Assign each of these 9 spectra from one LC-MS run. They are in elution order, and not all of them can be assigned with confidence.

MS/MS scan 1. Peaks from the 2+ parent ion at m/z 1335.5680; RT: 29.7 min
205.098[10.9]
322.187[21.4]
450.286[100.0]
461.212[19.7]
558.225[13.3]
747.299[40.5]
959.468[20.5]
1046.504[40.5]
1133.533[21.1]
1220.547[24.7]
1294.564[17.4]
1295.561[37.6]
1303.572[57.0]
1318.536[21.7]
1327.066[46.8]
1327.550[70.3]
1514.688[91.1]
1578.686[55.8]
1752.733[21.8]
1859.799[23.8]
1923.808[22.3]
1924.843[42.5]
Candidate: FGANANGN[Deamidated]GNSSPNM[Oxidation]SSSGSYSDFRK
Confidence in the match: 70%
Competing matches: FGANAN[Deamidated]GNGNSSPNM[Oxidation]SSSGSYSDFRK (confidence 20%); another sequence or form (confidence 10%)
Neutral mass: 2669.121 Da
Matched peaks, taking the likeliest candidate: 450.29 = y3 | 1514.69 = y14-CH4SO | 1578.69 = y14 | 1327.07 = parent-NH3 2+ | 747.30 = b8 | 1046.50 = y9 | 1220.55 = y11 | 1923.81 = y18 | 1752.73 = y16 | 1133.53 = y10 | 959.47 = y8 | 461.21 = b5 | 558.23 = b6-NH3 | 205.10 = b2

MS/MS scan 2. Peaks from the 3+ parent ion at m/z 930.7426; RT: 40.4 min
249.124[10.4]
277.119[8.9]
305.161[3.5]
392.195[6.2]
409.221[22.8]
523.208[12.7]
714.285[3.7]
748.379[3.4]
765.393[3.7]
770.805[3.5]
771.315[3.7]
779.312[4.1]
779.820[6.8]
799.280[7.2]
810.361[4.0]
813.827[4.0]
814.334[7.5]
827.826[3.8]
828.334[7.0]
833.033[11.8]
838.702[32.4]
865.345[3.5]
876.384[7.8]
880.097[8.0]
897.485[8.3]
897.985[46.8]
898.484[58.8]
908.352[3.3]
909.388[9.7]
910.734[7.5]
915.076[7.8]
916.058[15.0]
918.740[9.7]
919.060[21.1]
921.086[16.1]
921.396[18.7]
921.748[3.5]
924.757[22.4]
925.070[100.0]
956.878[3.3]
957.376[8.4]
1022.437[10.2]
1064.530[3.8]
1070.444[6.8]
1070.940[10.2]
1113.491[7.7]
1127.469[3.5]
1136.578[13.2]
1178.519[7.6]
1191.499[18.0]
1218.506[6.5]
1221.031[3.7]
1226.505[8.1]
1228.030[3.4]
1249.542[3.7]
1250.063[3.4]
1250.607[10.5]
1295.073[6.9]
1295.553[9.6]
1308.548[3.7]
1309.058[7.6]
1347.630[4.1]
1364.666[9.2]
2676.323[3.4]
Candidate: no confident match
Neutral mass: 2789.206 Da

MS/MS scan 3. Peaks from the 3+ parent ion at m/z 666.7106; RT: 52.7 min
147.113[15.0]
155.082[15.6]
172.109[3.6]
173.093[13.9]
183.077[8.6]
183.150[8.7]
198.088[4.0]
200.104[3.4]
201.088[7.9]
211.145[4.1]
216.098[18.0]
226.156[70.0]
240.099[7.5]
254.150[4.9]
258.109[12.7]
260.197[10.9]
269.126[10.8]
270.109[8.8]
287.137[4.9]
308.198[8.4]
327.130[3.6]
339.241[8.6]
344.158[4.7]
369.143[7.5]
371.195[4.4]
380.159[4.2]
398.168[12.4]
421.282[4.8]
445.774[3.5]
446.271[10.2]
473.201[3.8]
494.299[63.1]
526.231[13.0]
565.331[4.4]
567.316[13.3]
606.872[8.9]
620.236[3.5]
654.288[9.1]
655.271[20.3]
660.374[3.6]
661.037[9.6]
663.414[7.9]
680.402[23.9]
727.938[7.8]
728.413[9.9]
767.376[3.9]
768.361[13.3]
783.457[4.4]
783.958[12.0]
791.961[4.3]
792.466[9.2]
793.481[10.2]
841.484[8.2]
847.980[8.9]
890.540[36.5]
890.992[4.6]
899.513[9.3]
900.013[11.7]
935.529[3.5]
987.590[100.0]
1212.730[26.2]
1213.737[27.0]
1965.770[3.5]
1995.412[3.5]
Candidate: QASQQELPKPPILSGYLK with an M+1 precursor
Confidence in the match: 90%
Bond coverage: 13 of 17 | Neutral mass: 1997.110 Da (M+1 peak)
Matched peaks: 987.59 = y9 | 226.16 = internal PK | 494.30 = y9 2+ | 890.54 = y8 | 1213.74 = y11 13C | 1212.73 = y11 | 680.40 = y6 | 655.27 = b6-NH3 | 216.10 = internal SQ | 147.11 = y1 | 567.32 = y5 | 768.36 = b7-NH3 | 526.23 = b5-NH3 | 258.11 = internal QE | 398.17 = b4-NH3 | 783.96 = y14-NH3 2+ 13C | 900.01 = y16 2+ 13C | 260.20 = y2 | 269.13 = b3-H2O | 793.48 = y7 | 446.27 = y8 2+ 13C | 899.51 = y16 2+ | 792.47 = y14 2+ 13C | 654.29 = b6-H2O | 606.87 = y11 2+ | 270.11 = b3-NH3 | 183.15 = internal LP-CO | 183.08 = b2-NH3 | 339.24 = internal LPK | 308.20 = internal PPI | 663.41 = y12 2+ | 727.94 = y13 2+ | 240.10 = internal QE-H2O | 287.14 = b3 | 421.28 = internal PPIL | 344.16 = internal SQQ | 890.99 = y16-NH3 2+ | 371.20 = internal QEL | 783.46 = y14-NH3 2+ | 791.96 = y14 2+ | 211.15 = internal LP | 198.09 = internal SQ-H2O | 767.38 = b7-H2O | 473.20 = internal SQQE | 660.37 = parent-H2O 3+ | 172.11 = a2 | 445.77 = y8 2+ | 200.10 = b2

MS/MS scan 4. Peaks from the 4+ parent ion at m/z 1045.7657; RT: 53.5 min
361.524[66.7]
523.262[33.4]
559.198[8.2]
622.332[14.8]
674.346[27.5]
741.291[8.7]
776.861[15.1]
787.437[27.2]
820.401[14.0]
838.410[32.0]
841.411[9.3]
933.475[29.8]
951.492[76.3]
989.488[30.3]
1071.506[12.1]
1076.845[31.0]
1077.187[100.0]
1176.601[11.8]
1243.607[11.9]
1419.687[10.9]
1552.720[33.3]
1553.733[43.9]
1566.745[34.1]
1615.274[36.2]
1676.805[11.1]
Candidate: HSNALVDTLPPESDSSIHLLGADEKPSESYSDIGGGDIQK with an M+1 precursor
Confidence in the match: 60%
Competing matches: another sequence or form (confidence 40%)
Neutral mass: 4179.034 Da (M+1 peak)
Matched peaks: 1077.19 = y31 3+ 13C | 951.49 = b9 | 1553.73 = y15 13C | 523.26 = b5 | 1552.72 = y15 | 838.41 = b8 | 1076.85 = y31 3+ | 989.49 = y10 | 933.48 = b9-H2O | 674.35 = y7 | 787.44 = y8 | 776.86 = y15 2+ | 622.33 = b6 | 820.40 = b8-H2O

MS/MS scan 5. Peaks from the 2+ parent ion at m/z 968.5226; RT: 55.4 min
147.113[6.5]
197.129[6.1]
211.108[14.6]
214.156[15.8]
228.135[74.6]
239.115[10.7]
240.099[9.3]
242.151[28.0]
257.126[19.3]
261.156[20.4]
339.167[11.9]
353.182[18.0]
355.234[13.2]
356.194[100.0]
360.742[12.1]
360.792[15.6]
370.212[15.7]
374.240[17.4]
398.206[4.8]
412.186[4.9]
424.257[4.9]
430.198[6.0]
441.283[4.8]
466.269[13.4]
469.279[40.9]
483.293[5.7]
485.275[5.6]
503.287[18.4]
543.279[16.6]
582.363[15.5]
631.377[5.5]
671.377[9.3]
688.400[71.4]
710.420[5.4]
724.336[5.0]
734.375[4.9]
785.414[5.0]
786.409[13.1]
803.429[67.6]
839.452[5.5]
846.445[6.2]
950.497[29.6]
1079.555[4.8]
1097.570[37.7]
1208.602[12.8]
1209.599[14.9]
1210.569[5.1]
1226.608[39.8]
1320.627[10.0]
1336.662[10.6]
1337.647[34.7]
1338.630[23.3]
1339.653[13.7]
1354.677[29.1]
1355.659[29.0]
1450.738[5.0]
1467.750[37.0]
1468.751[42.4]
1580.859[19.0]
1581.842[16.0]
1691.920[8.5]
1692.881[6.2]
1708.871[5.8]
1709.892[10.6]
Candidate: VQQLLQEFFN[Deamidated]GKELNK
Confidence in the match: 99%
Precursor error: +10.6 ppm | Bond coverage: 14 of 15 | Neutral mass: 1935.031 Da
Matched peaks: 356.19 = b3 | 228.14 = b2 | 688.40 = y6 | 803.43 = y7 | 1468.75 = y12 13C | 469.28 = b4 | 1226.61 = y10 | 1097.57 = y9 | 1467.75 = y12 | 1337.65 = y11-NH3 | 950.50 = y8 | 1354.68 = y11 | 242.15 = internal QL | 261.16 = y2 | 257.13 = internal QQ | 503.29 = y4 | 374.24 = y3 | 214.16 = internal QL-CO | 370.21 = internal QQL | 582.36 = b5 | 1209.60 = y10-H2O 13C | 211.11 = b2-NH3 | 355.23 = internal QLL | 786.41 = y7-NH3 | 1208.60 = y10-H2O | 339.17 = b3-NH3 | 1336.66 = y11-H2O | 671.38 = y6-NH3 | 147.11 = y1 | 846.45 = y14-NH3 2+ | 483.29 = internal QQLL | 485.28 = y4-H2O | 631.38 = y5 | 710.42 = b6 | 785.41 = y7-H2O | 1450.74 = y12-NH3 | 734.38 = y12 2+ | 441.28 = a4 | 1079.56 = y9-H2O

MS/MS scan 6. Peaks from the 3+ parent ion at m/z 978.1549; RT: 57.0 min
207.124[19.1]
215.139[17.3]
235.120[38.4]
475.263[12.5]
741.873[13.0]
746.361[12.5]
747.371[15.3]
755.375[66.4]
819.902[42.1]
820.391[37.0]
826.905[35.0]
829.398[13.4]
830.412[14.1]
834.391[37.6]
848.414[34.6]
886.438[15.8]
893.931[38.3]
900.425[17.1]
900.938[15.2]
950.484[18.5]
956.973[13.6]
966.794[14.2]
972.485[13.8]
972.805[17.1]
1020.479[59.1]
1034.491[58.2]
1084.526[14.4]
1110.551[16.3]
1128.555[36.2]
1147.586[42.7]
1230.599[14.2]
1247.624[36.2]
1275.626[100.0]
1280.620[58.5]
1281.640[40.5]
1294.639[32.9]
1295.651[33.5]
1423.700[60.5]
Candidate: ELESSRPVETFPHEFLWTE[Methyl]EVNSR
Confidence in the match: 15%
Competing matches: ELESSRPVETFPHEFLWTEE[Methyl]VNSR (confidence 15%); ELESSRPVETFPHE[Methyl]FLWTEEVNSR (confidence 10%); another sequence or form (confidence 60%)
The doubt is over which residue is modified.
Neutral mass: 2931.443 Da
Matched peaks, taking the likeliest candidate: 1275.63 = b11 | 755.38 = b13 2+ | 1423.70 = y11 | 1034.49 = y8 | 1147.59 = y9 | 819.90 = b14 2+ | 235.12 = internal PH | 893.93 = y14-H2O 2+ | 820.39 = y13-H2O 2+ | 1128.56 = b10 | 1247.62 = a11 | 848.41 = y7 | 1295.65 = y10 13C | 1294.64 = y10 | 207.12 = internal PH-CO | 215.14 = a2 | 1110.55 = b10-H2O | 747.37 = y6 | 1084.53 = b18-H2O 2+ | 830.41 = y7-H2O | 972.49 = parent-NH3 3+ | 829.40 = y13 2+ | 475.26 = y4 | 746.36 = b13-H2O 2+

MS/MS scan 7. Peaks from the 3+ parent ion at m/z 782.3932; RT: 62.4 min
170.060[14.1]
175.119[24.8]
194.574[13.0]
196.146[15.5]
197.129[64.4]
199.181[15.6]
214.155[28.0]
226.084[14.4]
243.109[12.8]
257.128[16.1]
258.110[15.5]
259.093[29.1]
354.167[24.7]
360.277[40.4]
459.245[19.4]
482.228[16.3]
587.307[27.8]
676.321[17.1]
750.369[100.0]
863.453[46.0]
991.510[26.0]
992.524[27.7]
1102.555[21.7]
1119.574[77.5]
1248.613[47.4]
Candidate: QIEELENQLEQQLYQFHR
Confidence in the match: 90%
Precursor error: +5.5 ppm | Bond coverage: 8 of 17 | Neutral mass: 2344.158 Da
Matched peaks: 750.37 = y5 | 1119.57 = y8 | 1248.61 = y9 | 863.45 = y6 | 259.09 = internal EE | 214.16 = a2 | 587.31 = y4 | 991.51 = y7 | 175.12 = y1 | 354.17 = b3-NH3 | 459.25 = y3 | 482.23 = b4-H2O | 258.11 = internal EQ | 243.11 = internal NQ

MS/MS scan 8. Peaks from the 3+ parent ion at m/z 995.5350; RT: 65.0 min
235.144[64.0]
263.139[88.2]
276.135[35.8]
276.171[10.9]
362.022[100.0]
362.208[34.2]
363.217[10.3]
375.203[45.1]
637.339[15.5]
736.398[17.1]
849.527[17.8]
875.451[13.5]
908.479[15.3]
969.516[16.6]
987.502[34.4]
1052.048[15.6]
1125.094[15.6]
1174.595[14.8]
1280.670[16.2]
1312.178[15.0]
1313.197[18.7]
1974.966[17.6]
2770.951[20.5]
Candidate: VYVFQVFKPSDLTYW[Dioxidation]TEGLKEFKK
Confidence in the match: 35%
Competing matches: another sequence or form (confidence 65%)
Neutral mass: 2983.583 Da
Matched peaks: 263.14 = b2 | 235.14 = a2 | 375.20 = internal VFQ | 276.14 = internal FQ | 987.50 = y16 2+ | 362.21 = b3 | 849.53 = y7 | 736.40 = b6 | 1280.67 = y10-NH3 | 1125.09 = y18 2+ | 637.34 = b5 | 1312.18 = y21 2+ | 1174.60 = y19 2+ | 276.17 = internal FK

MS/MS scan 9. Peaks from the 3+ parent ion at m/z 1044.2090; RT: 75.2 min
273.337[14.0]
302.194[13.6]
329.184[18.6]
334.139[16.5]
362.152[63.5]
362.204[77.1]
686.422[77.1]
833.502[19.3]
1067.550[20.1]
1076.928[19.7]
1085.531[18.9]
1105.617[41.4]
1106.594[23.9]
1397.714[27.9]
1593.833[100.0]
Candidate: ATGVILDSGDGVSYTVPVYEGNTFPLSITR with an M+2 precursor
Confidence in the match: 60%
Competing matches: another sequence or form (confidence 40%)
Neutral mass: 3129.605 Da (M+2 peak)
Matched peaks: 1593.83 = y14 | 686.42 = y6 | 1105.62 = y10 | 1397.71 = y12 | 1067.55 = b12-H2O | 833.50 = y7 | 329.18 = b4

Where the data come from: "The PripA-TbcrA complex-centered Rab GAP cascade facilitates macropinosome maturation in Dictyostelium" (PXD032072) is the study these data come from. Sample: Dictyostelium discoideum. The digestion used trypsin. MS/MS on Q Exactive, fragmentation by HCD.